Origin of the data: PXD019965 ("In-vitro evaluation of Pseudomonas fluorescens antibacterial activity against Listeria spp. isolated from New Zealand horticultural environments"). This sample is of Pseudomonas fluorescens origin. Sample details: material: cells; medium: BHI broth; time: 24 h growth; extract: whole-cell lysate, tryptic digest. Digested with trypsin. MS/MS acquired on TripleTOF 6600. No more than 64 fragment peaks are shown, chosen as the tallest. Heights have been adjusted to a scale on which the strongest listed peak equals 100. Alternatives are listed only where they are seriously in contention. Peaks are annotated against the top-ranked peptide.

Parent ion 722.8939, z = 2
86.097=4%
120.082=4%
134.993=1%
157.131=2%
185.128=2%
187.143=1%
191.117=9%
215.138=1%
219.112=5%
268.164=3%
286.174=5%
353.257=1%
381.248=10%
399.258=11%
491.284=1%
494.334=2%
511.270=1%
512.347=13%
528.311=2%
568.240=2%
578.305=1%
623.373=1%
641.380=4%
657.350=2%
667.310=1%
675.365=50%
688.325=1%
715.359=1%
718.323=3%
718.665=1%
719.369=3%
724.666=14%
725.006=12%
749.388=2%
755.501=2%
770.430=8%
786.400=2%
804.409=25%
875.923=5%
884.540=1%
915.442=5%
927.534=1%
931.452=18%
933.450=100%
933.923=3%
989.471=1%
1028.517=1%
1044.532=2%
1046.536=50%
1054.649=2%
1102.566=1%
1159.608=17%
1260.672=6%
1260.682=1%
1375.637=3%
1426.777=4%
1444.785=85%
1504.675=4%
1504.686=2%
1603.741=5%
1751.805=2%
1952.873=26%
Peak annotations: 491.284: y5, 578.305: y6 +S, 675.365: y7 +P, 804.409: y8 +E, 933.450: y9 +E, 1046.536: y10 +I, 1159.608: y11 +L, 1260.672: y12 +T, 185.128: b2 +AL, 286.174: b3 +T, 399.258: b4 +L, 512.347: b5 +I, 641.380: b6 +E, 770.430: b7 +E, 657.350: y7-H2O, 786.400: y8-H2O, 915.442: y9-H2O, 1028.517: y10-H2O, 268.164: b3-H2O, 381.248: b4-H2O, 494.334: b5-H2O, 623.373: b6-H2O, 157.131: a2, 1444.785: p, 187.143: int. LT-CO, 215.138: int. LT, 86.097: imm(L/I)
Best candidate: ALTLIEEPSSGSLK 99%
PTMs: none; Elemental formula: C63H109N15O23; Calculated monoisotopic mass: 1443.7821 Da; Error: -6.1 ppm; Stretches of unproven order: A1-L2, S10-K14